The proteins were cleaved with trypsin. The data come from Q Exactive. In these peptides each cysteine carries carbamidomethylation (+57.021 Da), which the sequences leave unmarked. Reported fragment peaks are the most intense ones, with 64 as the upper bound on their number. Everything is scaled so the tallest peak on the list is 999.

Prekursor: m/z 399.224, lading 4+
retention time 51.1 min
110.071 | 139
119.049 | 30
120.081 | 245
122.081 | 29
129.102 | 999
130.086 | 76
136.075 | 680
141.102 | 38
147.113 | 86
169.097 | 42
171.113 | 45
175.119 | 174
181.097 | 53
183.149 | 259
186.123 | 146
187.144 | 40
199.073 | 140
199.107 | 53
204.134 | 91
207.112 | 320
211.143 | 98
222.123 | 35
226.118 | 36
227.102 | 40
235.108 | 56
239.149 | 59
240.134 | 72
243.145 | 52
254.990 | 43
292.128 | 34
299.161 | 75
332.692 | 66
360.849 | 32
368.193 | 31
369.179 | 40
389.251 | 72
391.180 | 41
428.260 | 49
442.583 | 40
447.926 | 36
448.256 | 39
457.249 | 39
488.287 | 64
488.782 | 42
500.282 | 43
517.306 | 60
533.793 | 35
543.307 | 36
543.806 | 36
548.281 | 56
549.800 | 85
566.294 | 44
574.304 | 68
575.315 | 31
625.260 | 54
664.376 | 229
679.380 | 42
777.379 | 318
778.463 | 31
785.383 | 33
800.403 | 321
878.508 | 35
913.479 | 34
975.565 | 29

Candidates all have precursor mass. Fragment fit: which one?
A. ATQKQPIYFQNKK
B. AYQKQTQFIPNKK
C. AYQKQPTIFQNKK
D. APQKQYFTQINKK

Candidate C. Matched ions (b and y): 5 for A, 5 for B, 9 for C and 4 for D.

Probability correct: 99%
Ion assignments:
ion	m/z
imm F	120.081
y1-18	129.102
y1-17	130.086
imm Y	136.075
y1	147.113
a2	207.112
b2	235.108
y5^2+	332.692
y3	389.251
y8^2+	488.287
y4-17	500.282
y4	517.306
y9-18^2+	543.307
y9-17^2+	543.806
int(YQKQ)	548.281
y5	664.376
y7	878.508
b8-17	913.479
y8	975.565